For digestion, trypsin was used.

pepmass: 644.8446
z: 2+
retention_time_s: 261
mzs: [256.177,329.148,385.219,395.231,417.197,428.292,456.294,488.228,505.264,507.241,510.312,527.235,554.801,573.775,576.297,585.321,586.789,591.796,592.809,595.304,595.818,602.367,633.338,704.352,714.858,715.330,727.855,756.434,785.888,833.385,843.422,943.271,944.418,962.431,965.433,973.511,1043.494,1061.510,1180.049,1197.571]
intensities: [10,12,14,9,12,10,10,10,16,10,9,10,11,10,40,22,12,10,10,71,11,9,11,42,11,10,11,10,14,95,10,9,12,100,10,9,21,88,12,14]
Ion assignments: [(505.264, "y(4)"), (576.297, "y(5) +A"), (704.352, "y(6) +Q"), (833.385, "y(7) +E"), (417.197, "y(7)++"), (962.431, "y(8) +E"), (1061.510, "y(9) +V"), (595.304, "y(10)++ +K"), (585.321, "b(5)"), (488.228, "y(4)-NH3"), (944.418, "y(8)-H2O"), (1043.494, "y(9)-H2O"), (586.789, "y(10)-NH3++"), (329.148, "int. EQA")]
Likeliest peptide: VKVEEQAAQMR - 99%
Formula: C53H93N17O18S
Precursor error: +11.0 ppm
Explained intensity: 67%
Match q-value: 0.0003
Residues the ladder does not order: A8-R11